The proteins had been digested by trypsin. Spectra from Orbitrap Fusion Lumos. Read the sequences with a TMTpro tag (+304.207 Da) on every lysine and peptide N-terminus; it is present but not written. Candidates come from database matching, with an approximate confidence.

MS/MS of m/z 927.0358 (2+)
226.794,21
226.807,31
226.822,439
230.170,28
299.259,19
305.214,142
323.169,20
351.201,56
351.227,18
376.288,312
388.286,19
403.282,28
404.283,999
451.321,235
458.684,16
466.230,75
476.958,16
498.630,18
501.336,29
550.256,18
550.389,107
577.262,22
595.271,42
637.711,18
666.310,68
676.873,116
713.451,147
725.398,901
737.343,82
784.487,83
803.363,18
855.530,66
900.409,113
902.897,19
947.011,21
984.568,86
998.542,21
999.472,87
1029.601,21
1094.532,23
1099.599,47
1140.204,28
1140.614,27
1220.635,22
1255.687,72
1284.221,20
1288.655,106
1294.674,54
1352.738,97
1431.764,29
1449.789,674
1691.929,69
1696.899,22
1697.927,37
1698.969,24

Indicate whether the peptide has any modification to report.
No, there is none to report.

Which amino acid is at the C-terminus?
Residue: lysine (K).

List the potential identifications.
VPPGVDEAAYVK
Confidence in the match: near certain, 99%

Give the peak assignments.
* 404.283 = b1
* 725.398 = y11^2+
* 1449.789 = y11
* 376.288 = a1
* 451.321 = y1
* 713.451 = y3
* 305.214 = tag ion
* 676.873 = y10^2+
* 550.389 = y2
* 1352.738 = y10
* 984.568 = y6
* 784.487 = y4
* 466.230 = internal-PPGVD
* 1255.687 = y9
* 855.530 = y5
* 351.201 = internal-PPGV
* 1099.599 = y7
* 595.271 = internal-PPGVDE
* 501.336 = b2
* 1140.614 = b9
* 998.542 = b7

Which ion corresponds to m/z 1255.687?
The annotation at m/z 1255.687 is y9, which stands for the last 9 residues (GVDEAAYVK), charge 1+.